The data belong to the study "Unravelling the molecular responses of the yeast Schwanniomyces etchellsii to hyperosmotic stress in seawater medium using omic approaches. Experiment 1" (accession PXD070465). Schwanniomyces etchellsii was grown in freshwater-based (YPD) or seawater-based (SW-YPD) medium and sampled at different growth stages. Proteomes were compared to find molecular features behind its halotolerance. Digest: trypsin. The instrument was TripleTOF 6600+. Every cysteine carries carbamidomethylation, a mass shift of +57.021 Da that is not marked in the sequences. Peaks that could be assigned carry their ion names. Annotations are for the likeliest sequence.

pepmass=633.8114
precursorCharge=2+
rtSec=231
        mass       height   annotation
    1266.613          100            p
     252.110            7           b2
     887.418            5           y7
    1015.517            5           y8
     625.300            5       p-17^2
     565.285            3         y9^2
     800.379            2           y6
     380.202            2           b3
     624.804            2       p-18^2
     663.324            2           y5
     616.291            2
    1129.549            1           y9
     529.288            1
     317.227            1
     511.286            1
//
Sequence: HNKSHTLCNR, 99%
Formula: C50H83N21O16S | Calculated monoisotopic mass: 1265.6047 Da | Share of listed intensity explained: 96% | Bonds covered: 5 of 9 | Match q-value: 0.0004 | Precursor neutral mass: 1265.608 Da